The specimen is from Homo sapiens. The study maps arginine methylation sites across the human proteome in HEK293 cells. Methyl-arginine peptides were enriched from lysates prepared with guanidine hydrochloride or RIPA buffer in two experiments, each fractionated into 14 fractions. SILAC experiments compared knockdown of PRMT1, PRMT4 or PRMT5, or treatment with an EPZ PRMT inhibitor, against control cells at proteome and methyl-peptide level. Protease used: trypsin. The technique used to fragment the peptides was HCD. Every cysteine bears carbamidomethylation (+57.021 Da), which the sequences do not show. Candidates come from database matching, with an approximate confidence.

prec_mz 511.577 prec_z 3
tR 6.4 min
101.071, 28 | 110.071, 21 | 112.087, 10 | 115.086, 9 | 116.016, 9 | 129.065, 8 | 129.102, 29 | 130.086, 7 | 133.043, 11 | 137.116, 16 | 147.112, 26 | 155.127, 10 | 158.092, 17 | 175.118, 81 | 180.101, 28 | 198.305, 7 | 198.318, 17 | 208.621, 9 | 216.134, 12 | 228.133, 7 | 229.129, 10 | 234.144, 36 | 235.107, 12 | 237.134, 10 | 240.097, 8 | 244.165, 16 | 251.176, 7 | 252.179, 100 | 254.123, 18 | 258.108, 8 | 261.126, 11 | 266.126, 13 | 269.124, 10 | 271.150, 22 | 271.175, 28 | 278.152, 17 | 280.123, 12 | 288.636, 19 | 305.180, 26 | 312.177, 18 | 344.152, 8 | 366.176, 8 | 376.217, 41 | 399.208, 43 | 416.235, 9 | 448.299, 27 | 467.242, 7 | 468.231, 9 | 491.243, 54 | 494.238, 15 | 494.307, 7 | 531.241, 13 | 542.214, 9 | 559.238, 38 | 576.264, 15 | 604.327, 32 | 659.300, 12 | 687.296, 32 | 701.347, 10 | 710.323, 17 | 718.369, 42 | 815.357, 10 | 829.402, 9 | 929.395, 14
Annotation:
- 147.112: y1 +K
- 234.144: y2 +S
- 305.180: y3 +A
- 376.217: y4 +A
- 491.243: y5 +D
- 604.327: y6 +L
- 718.369: y7 +N
- 271.150: b2 +NR
- 399.208: b3 +Q
- 559.238: b4 +C
- 280.123: b4++
- 687.296: b5 +Q
- 344.152: b5++
- 815.357: b6 +Q
- 929.395: b7 +N
- 129.102: y1-H2O
- 130.086: y1-NH3
- 216.134: y2-H2O
- 180.101: y4-NH3++
- 701.347: y7-NH3
- 829.402: y8-NH3
- 254.123: b2-NH3
- 542.214: b4-NH3
- 531.241: a4
- 659.300: a5
- 228.133: internal-NL
- 258.108: internal-DAA
- 101.071: immonium Q
- 112.087: immonium R-NH3
- 133.043: immonium C(cam)
Rank 1: NRQCQQNLDAASK
Confidence: very strong
Other contenders: none in contention
Modified residues: only the fixed ones | Molecular formula: C59H101N23O23S | Theoretical neutral mass: 1531.7161 Da | Share of listed intensity explained: 52% | Protein's organism: Homo sapiens | Observed mass: 1531.709 Da